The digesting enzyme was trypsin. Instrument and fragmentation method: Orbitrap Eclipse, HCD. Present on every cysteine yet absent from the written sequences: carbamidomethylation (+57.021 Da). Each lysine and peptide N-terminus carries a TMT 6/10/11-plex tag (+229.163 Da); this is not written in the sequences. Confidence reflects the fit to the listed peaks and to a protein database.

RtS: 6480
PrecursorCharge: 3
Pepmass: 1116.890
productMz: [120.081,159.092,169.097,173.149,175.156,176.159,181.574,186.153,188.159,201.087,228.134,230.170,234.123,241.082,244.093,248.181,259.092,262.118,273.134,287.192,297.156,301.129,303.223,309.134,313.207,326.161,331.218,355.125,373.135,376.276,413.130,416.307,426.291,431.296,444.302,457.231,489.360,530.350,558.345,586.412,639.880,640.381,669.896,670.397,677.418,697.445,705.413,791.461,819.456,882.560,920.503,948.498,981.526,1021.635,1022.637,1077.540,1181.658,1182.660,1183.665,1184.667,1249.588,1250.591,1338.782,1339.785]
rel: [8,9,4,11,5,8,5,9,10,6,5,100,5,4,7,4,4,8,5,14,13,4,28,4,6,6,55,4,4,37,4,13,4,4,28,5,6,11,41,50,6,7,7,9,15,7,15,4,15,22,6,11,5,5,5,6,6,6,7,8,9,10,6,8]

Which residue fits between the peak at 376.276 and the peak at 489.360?
Subtraction gives 113.084, which matches the residue mass of leucine or isoleucine (L/I) (113.084).

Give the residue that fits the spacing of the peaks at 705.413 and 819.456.
The peaks are 114.043 apart, matching asparagine (N) with residue mass 114.043.

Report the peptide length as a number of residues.
25 amino acid residues.

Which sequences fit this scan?
- TLNFNEEGDAEEAM(ox)VDNWRPAQPLK (secure)

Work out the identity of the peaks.
y1: 376.276
y2: 489.360
y3: 586.412
y6: 882.560
y9: 1338.782
y9^2: 669.896
b1: 331.218
b2: 444.302
b3: 558.345
b4: 705.413
b5: 819.456
b6: 948.498
b7: 1077.540
b9: 1249.588
y4-17: 697.445
y7-17: 1021.635
b2-18: 426.291
a1: 303.223
a2: 416.307
a3: 530.350
a4: 677.418
a5: 791.461
a6: 920.503
internal-PA: 169.097
internal-AE: 201.087
internal-LN: 228.134
internal-NF-28: 234.123
internal-EE-18: 241.082
internal-NE: 244.093
internal-EE: 259.092
internal-NF: 262.118
internal-NW-28: 273.134
internal-PAQ: 297.156
internal-NW: 301.129
internal-NEE-18: 355.125
internal-NEE: 373.135
internal-NWR: 457.231
imm. F: 120.081
imm. W: 159.092
intact tag: 230.170
y9^2 iso1: 670.397
y7-17 iso1: 1022.637
b9 iso1: 1250.591
y9 iso1: 1339.785